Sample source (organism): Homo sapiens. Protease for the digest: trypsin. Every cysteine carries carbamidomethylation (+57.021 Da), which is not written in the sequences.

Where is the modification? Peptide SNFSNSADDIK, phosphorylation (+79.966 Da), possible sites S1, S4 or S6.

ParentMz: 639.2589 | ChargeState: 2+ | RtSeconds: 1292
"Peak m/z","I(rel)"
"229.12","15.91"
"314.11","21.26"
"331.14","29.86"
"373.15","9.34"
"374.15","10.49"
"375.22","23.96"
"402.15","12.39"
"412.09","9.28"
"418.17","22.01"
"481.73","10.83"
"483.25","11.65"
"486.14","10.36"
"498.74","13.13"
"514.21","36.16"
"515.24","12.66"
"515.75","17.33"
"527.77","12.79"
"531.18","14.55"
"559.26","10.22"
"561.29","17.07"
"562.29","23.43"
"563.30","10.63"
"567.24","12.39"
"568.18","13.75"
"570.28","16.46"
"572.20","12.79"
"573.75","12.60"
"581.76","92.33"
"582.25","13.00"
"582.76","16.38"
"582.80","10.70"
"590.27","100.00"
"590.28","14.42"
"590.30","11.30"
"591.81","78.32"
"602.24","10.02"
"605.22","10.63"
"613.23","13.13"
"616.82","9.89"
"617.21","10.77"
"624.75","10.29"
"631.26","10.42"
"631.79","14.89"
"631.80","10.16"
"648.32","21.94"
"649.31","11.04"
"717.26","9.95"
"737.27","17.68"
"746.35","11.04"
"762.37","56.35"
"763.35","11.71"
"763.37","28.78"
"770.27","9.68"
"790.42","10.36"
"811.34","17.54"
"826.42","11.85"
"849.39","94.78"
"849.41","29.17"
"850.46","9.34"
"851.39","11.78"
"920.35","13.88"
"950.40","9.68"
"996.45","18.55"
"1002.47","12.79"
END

It is S1, and not S4, that fits y9++ at 498.74, y8 at 849.39 and y9 at 996.45. On the basis of y6 at 648.32, y7 at 762.37 and y8 at 849.39, the site that fits is S1, not S6. Modified at S1: S[+79.9663]NFSNSADDIK.

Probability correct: 0.99
Identified fragments: 331.14 b3-H3PO4, 375.22 y3, 412.09 b3-NH3, 418.17 b4-H3PO4, 498.74 y9++, 561.29 y5, 590.27 prec-H3PO4++, 648.32 y6, 762.37 y7, 849.39 y8, 920.35 b9-H3PO4, 996.45 y9